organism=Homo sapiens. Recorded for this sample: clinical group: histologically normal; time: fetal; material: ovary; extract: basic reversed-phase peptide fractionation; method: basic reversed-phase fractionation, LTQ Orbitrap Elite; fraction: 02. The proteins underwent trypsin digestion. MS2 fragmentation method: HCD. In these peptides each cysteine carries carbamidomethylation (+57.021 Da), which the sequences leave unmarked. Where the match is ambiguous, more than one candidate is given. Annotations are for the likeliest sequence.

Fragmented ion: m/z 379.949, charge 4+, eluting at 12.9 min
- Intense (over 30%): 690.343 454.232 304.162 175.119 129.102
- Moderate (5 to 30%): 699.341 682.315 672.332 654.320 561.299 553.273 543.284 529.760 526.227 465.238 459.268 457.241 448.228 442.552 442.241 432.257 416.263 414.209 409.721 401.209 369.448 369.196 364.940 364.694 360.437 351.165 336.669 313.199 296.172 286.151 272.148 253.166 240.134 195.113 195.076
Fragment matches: y1 +R 175.119 | y2 +E 304.162 | y3 +K 432.257 | y4 +E 561.299 | y5 +E 690.343 | y6++ +K 409.721 | y10+++ 454.232 | b2 +(carb)-LR 313.199 | b3 +E 442.241 | b5 +QE 699.341 | b10+++ 448.228 | y2-H2O 286.151 | y4-H2O 543.284 | y4-H2O++ 272.148 | y5-H2O 672.332 | y5-H2O++ 336.669 | y6-NH3++ 401.209 | y7-H2O++ 465.238 | y8-NH3++ 529.760 | b2-NH3 296.172 | b4-NH3 553.273 | b5-NH3 682.315 | a1 129.102 | int(REQ) 414.209
ID: (carb)-LREQEKEEKER
Conf.: 99%
Modified residues: carbamylation on the N-terminus; Formula: C61H105N21O24; Calculated mass: 1515.7641 Da; Bond coverage: 9 of 10; Protein: Hepatoma-derived growth factor-related protein 2 (HDGFL2, Q7Z4V5); Residues: 342-352; Taxon: Homo sapiens; Stretches of unproven order: Q4-E5